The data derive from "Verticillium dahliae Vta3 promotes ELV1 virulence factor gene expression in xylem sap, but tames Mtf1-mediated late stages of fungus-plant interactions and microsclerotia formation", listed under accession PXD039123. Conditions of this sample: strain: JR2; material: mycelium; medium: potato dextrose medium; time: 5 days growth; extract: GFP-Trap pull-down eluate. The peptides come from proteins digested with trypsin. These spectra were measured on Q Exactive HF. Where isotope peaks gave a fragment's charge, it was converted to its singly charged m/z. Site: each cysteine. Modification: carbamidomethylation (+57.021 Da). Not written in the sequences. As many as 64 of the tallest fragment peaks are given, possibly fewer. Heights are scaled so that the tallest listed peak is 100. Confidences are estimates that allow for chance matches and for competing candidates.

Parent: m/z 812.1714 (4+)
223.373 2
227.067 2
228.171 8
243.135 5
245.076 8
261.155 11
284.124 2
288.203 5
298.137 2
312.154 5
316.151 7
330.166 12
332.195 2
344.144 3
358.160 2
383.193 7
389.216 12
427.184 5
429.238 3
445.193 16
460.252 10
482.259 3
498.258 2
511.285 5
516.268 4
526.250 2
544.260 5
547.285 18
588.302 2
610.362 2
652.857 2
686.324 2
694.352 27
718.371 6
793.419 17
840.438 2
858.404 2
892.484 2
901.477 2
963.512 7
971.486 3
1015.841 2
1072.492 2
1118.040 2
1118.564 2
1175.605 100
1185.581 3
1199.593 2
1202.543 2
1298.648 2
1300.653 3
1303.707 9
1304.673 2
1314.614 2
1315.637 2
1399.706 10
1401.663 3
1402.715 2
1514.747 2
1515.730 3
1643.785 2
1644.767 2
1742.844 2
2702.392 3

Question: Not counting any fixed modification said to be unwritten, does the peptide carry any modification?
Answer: No.

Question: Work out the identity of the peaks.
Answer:
m/z 227.067: int. ED-18
m/z 228.171: int. VK
m/z 243.135: int. LE
m/z 245.076: int. ED
m/z 261.155: y3
m/z 284.124: int. PDA
m/z 298.137: int. DVT-18
m/z 312.154: b3-18
m/z 316.151: int. DVT
m/z 330.166: b3
m/z 332.195: y4
m/z 344.144: int. EDV
m/z 358.160: int. LED
m/z 383.193: int. PDAV
m/z 389.216: y5
m/z 427.184: b4-18
m/z 429.238: int. LSEV
m/z 445.193: b4
m/z 460.252: y6
m/z 482.259: y11(2+)
m/z 511.285: y16(3+)
m/z 516.268: a5
m/z 526.250: b5-18
m/z 544.260: b5
m/z 547.285: y7
m/z 588.302: y13(2+)
m/z 694.352: y8
m/z 793.419: y9
m/z 892.484: y10
m/z 901.477: y27(3+)
m/z 963.512: y11
m/z 1015.841: y30(3+)
m/z 1175.605: y13
m/z 1202.543: b11
m/z 1303.707: y14
m/z 1401.663: b13
m/z 1514.747: b14
m/z 2702.392: y27

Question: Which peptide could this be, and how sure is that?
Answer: SLEDVTSQDRAQAILSEVKPDAVVFSAGAGGK
Certainty: confident
Also possible: none close